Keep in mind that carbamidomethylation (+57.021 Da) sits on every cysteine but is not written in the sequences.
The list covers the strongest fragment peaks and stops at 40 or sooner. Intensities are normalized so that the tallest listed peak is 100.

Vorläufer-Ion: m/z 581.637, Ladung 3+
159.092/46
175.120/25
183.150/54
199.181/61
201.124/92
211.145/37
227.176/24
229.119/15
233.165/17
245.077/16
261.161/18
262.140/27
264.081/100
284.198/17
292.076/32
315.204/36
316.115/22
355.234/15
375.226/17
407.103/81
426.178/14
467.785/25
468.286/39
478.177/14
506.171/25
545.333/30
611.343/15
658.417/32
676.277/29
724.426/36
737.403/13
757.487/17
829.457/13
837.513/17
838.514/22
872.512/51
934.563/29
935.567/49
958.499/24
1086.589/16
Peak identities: {"201.124": "a(2)", "175.120": "y(1)", "958.499": "y(8)", "1086.589": "y(9)", "229.119": "b(2)", "829.457": "y(7)"}
ID: DIDEAIKEANELINR
Confidence: 0.90
Formula: C73H123N21O28
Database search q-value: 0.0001
Species: Bombyx mori
Measured neutral mass: 1741.889 Da
Residues whose order the peaks leave open: D1-I2, D3-I6, A9-N14
Probable co-eluting peptide: ILPLLTTYVK [z=2] - b(2) 227.176, y(5) 611.343, y(6) 724.426, y(7) 837.513, y(8) 934.563

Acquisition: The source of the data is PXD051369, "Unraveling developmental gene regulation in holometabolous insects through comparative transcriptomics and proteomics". Organism: Bombyx mori. The sample: material: whole animal; time: pupa, day 3 post-pupation; stage: pupa. Proteolytic enzyme: trypsin. The spectra come from Orbitrap Exploris 480, and fragmentation was by HCD.